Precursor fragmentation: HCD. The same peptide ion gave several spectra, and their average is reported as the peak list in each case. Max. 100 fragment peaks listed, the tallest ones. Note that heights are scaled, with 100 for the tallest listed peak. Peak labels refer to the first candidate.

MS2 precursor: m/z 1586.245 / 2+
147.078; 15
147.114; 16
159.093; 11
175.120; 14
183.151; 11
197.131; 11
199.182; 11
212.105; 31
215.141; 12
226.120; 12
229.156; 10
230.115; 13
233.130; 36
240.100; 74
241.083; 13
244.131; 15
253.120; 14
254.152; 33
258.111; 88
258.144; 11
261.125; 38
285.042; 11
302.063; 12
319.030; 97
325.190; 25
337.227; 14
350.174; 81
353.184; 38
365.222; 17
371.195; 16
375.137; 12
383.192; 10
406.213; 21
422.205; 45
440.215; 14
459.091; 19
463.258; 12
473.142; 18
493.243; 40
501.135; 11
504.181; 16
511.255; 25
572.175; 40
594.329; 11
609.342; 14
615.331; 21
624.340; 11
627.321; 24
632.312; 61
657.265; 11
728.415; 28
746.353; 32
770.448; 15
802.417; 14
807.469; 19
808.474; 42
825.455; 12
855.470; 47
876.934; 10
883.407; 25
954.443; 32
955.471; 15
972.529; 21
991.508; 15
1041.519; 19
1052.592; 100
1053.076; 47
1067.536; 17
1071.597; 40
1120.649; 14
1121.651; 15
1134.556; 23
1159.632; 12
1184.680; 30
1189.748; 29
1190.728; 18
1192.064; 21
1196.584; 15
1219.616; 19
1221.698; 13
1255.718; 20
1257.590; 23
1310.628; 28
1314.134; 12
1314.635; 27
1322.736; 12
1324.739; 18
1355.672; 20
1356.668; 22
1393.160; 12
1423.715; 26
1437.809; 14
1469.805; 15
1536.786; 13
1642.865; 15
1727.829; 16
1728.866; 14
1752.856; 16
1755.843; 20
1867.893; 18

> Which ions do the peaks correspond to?
b2 (258.11); b2-H2O (240.10); y5 (632.31); b3-H2O (353.18); y8 (954.44); y6 (746.35); y11 (1310.63); y12 (1423.72); b5-H2O (511.26); y7 (883.41); y20(2+) (1134.56); y3 (406.21); y21(2+) (1192.06); y18(2+) (1041.52); y16 (1867.89); y9 (1067.54); y15 (1752.86); y1 (147.11); b3 (371.20); y10 (1196.58); b4-H2O (440.22); b2-NH3 (241.08); a2 (230.12); y13 (1536.79); y2-NH3 (258.14); b6-H2O (624.34); y15(2+) (876.93)

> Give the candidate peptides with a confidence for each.
EQLSALM(+15.99)DGETLDSELLNELAHNPEMQK
P(correct): 99%
Not ruled out: none found

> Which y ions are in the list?
y1, y3, y5, y6, y7, y8, y9, y10, y11, y12, y13, y15, y16, y18, y20 and y21.